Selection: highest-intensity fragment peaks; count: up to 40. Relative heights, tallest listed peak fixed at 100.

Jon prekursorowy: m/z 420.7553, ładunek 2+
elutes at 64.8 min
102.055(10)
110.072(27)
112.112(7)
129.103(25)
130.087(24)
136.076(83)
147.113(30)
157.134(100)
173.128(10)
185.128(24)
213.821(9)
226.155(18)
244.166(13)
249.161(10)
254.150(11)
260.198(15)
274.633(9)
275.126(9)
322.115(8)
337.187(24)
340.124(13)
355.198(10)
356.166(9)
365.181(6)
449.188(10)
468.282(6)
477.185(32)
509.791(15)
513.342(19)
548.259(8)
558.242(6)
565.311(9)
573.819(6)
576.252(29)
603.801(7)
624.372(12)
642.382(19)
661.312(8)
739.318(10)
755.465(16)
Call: ALCPVIPK
Chance of being right: 0.90
Modified residues: none
Elemental formula: C39H69N9O9S
Calculated monoisotopic mass: 839.4939 Da
Mass error: +2.6 ppm
Intensity explained: 33%
Bond coverage: 3 of 7
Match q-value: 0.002
From protein: Polyribonucleotide nucleotidyltransferase 1, mitochondrial (Pnpt1, Q8K1R3)
Location: 457-464
Taxon: Mus musculus
Measured neutral mass: 839.496 Da
Order not fixed by the main ion series: A1-L2, C3-I6
Peak labels:
- y1+, 147.113
- y2+, 244.166
- b2+, 185.128
- y1-H2O+, 129.103
- y1-NH3+, 130.087
- y2-H2O+, 226.155
- a2+, 157.134

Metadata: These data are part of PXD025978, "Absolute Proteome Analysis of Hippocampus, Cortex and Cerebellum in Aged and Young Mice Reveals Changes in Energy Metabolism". The biological material was derived from Mus musculus. The sample: strain: C57BL/10J; extract: SDS lysate, MED FASP LysC and trypsin digest. The sample was digested using trypsin. Instrument = Q Exactive HF; fragmentation = HCD.